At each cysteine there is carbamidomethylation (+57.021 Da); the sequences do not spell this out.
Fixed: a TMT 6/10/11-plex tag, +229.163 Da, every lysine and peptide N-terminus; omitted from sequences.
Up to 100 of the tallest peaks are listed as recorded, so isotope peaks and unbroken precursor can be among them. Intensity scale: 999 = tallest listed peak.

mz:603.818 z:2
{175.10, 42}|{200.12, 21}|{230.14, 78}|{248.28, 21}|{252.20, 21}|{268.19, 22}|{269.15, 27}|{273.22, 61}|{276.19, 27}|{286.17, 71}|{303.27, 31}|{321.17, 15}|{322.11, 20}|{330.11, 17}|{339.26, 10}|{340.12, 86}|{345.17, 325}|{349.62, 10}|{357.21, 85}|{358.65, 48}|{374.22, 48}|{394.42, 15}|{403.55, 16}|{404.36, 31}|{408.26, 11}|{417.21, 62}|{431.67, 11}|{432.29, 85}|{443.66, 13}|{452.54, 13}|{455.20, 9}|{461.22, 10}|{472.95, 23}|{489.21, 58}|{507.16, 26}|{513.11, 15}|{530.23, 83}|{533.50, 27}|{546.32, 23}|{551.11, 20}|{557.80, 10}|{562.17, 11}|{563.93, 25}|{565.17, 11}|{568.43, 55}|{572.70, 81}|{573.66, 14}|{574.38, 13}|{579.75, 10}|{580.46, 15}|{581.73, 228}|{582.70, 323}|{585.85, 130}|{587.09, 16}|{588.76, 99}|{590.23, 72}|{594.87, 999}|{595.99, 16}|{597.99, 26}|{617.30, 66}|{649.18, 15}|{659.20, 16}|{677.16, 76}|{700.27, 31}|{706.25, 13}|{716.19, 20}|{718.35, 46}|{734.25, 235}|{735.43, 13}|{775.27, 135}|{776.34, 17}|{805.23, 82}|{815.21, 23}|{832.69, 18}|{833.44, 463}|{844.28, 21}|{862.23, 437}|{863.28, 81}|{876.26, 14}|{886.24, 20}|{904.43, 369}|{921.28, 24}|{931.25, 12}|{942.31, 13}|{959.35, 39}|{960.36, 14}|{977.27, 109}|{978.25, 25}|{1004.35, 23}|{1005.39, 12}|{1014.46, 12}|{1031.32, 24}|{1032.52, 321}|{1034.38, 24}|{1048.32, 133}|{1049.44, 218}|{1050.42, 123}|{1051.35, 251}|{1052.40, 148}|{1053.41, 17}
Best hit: DSGTSGVAQR
Match confidence: very strong
Formula: C45[13C]4H84N15[15N]O19
Bonds covered: 9 of 9
From protein: CST complex subunit STN1 (Stn1, Q8K2X3)
Residues whose order the peaks leave open: none
Ion assignments:
  175.10 y1
  286.17 y2-NH3
  303.27 y2
  345.17 b1
  357.21 y3-NH3
  374.22 y3
  432.29 b2
  489.21 b3
  530.23 y5
  590.23 b4
  594.87 precursor-H2O^2
  617.30 y6
  677.16 b5
  700.27 y7-H2O
  718.35 y7
  734.25 b6
  735.43 b6 M+1
  775.27 y8
  776.34 y8 M+1
  833.44 b7
  862.23 y9
  863.28 y9 M+1
  904.43 b8
  1032.52 b9

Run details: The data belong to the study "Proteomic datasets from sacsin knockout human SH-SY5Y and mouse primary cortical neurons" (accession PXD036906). The sample comes from Mus musculus. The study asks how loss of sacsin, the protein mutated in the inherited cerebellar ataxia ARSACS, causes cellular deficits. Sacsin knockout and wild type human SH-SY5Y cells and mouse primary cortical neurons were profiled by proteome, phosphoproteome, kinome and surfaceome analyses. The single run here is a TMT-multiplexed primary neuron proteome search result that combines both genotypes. Peptides were generated by digestion with trypsin. How were the ions fragmented? By CID. Fragment masses are of low resolution, good to about 0.5 m/z.